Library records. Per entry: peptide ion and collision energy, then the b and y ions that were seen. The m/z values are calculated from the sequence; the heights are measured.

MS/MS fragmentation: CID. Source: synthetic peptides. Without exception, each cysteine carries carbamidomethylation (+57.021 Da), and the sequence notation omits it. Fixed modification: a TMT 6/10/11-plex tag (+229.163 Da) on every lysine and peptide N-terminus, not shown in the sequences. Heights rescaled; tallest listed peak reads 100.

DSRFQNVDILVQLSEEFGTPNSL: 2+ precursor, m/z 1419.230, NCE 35
430.230 6 y4
531.277 2 y5
588.330 4 b3
735.399 6 b4
758.920 5 b11^2
822.949 9 b12^2
863.457 5 b5
864.410 4 y8
879.491 7 b13^2
923.007 3 b14^2
977.500 8 b6
993.452 1 y9
1052.050 16 b16^2
1076.569 13 b7
1080.484 3 y10
1125.584 18 b17^2
1154.095 19 b18^2
1191.596 100 b8
1193.568 4 y11
1204.618 17 b19^2
1253.145 2 b20^2
1304.680 32 b9
1310.166 13 b21^2
1321.627 5 y12
1353.682 10 b22^2
1417.764 3 b10
1516.832 51 b11
1533.780 1 y14
1644.891 23 b12
1646.864 2 y15
1757.975 21 b13
1845.007 5 b14
1974.049 10 b15
1975.002 7 y18

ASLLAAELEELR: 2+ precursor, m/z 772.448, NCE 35
288.203 49 y2
301.207 22 b1
388.239 36 b2
417.246 26 y3
501.323 56 b3
546.288 9 y4
614.407 76 b4
659.372 70 y5
685.445 62 b5
756.482 42 b6
788.415 17 y6
859.452 47 y7
885.524 89 b7
930.489 74 y8
998.608 32 b8
1043.573 61 y9
1127.651 61 b9
1156.657 33 y10
1243.689 58 y11
1256.694 100 b10
1369.778 19 b11

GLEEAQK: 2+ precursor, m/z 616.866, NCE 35
287.192 11 b1
376.276 100 y1
400.276 15 b2
417.232 5 y5^2
473.774 14 y6^2
504.334 14 y2
529.318 35 b3
575.371 38 y3
658.361 36 b4
704.414 31 y4
729.398 17 b5
833.457 18 y5
857.457 46 b6
946.541 9 y6

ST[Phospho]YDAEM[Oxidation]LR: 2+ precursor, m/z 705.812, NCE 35
288.203 2 y2
317.202 3 b1
435.238 7 y3
498.216 27 b2
564.281 7 y4
635.318 61 y5
661.280 6 b3
750.345 10 y6
776.307 44 b4
847.344 6 b5
913.408 100 y7
976.386 11 b6
1123.422 3 b7
1236.506 4 b8

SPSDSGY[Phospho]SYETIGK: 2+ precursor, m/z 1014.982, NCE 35
317.202 16 b1
376.276 7 y1
414.255 4 b2
433.297 39 y2
501.287 6 b3
546.381 11 y3
616.314 100 b4
647.429 24 y4
703.346 7 b5
760.367 2 b6
776.472 9 y5
808.358 3 y12^2
856.885 8 y13^2
939.535 6 y6
1003.397 3 b7
1026.567 7 y7
1090.429 2 b8
1253.492 3 b9
1269.597 2 y8
1326.618 6 y9
1382.535 13 b10
1413.650 65 y10
1483.583 2 b11
1528.677 5 y11
1596.667 4 b12
1615.709 8 y12
1653.688 3 b13
1712.762 21 y13

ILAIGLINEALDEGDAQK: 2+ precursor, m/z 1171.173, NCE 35
343.254 15 b1
376.276 17 y1
456.338 52 b2
504.334 12 y2
527.375 93 b3
575.371 100 y3
640.460 77 b4
690.398 9 y4
697.481 74 b5
747.420 49 y5
810.565 90 b6
876.462 96 y6
907.989 1 y15^2
923.649 79 b7
943.507 2 y16^2
991.489 54 y7
1037.692 31 b8
1104.573 36 y8
1175.611 25 y9
1237.772 31 b10
1304.653 24 y10
1350.856 29 b11
1418.696 87 y11
1465.883 65 b12
1531.780 51 y12
1594.925 25 b13
1644.864 19 y13
1651.947 5 b14
1701.886 95 y14
1766.974 54 b15
1814.970 33 y15
1838.011 8 b16
1886.007 26 y16
1966.069 14 b17
1999.091 21 y17

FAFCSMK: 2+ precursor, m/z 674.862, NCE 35
376.276 41 y1
377.239 71 b1
448.276 65 b2
507.316 23 y2
594.348 48 y3
595.344 59 b3
754.379 71 y4
755.375 47 b4
842.407 21 b5
901.447 83 y5
972.484 100 y6
973.447 66 b6

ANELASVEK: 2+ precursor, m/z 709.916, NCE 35
301.207 17 b1
376.276 100 y1
415.250 18 b2
505.318 61 y2
544.293 77 b3
604.387 33 y3
657.377 69 b4
691.419 72 y4
728.414 48 b5
762.456 69 y5
815.446 32 b6
875.540 64 y6
914.514 29 b7
1004.583 16 y7
1043.557 76 b8
1118.625 32 y8

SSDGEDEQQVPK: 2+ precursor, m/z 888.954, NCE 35
317.202 3 b1
376.276 11 y1
404.234 3 b2
473.328 100 y2
519.261 47 b3
572.397 9 y3
576.283 2 b4
700.456 4 y4
705.325 9 b5
820.352 42 b6
828.514 7 y5
949.395 11 b7
957.557 23 y6
1072.584 6 y7
1077.453 8 b8
1205.512 26 b9
1258.648 31 y9
1304.580 64 b10
1373.675 1 y10
1460.707 2 y11

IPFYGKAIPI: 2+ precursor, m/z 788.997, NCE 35
343.254 13 b1
582.863 2 b6^2
618.381 14 b7^2
674.923 100 b8^2
723.450 1 b9^2
750.439 1 b4
827.555 1 y6
1234.740 24 y9
1235.755 13 b7
1348.839 3 b8

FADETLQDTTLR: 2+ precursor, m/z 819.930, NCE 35
288.203 1 y2
377.239 17 b1
389.251 2 y3
448.276 14 b2
490.298 77 y4
563.303 100 b3
605.325 6 y5
692.345 24 b4
733.384 8 y6
793.393 21 b5
846.468 9 y7
906.477 24 b6
947.516 25 y8
1034.536 20 b7
1076.558 81 y9
1149.562 87 b8
1191.585 17 y10
1250.610 4 b9
1262.622 28 y11
1351.658 4 b10
1464.742 9 b11

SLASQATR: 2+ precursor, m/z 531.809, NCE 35
175.119 65 y1
238.135 1 y4^2
276.167 11 y2
281.651 1 y5^2
317.202 63 b1
347.204 22 y3
373.711 2 y7^2
430.286 45 b2
475.262 11 y4
501.323 100 b3
562.294 38 y5
588.355 38 b4
633.331 68 y6
716.414 84 b5
746.416 80 y7
787.451 96 b6
888.499 88 b7

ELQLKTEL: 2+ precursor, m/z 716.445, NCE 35
359.213 15 b1
472.297 9 b2
535.852 29 b5^2
586.376 21 b6^2
600.355 18 b3
650.897 100 b7^2
719.450 1 y4
832.534 11 y5
960.593 12 y6
1073.677 18 y7

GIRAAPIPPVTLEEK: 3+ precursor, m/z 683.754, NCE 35
278.692 3 b3^2
287.192 1 b1
314.211 1 b4^2
349.729 6 b5^2
376.276 26 y1
398.256 12 b6^2
400.276 2 b2
424.750 2 y5^2
454.798 25 b7^2
474.284 2 y6^2
503.324 39 b8^2
505.318 39 y2
522.811 12 y7^2
551.850 22 b9^2
556.377 4 b3
571.337 99 y8^2
601.385 38 b10^2
627.414 5 b4
634.361 53 y3
651.908 58 b11^2
676.405 3 y10^2
698.451 7 b5
708.450 19 b12^2
711.924 2 y11^2
747.445 31 y4
772.972 49 b13^2
795.504 4 b6
825.493 2 y13^2
837.493 26 b14^2
848.493 50 y5
882.035 18 y14^2
908.588 100 b7
947.561 47 y6
1044.614 33 y7
1141.667 15 y8
1201.762 6 b10
1302.810 2 b11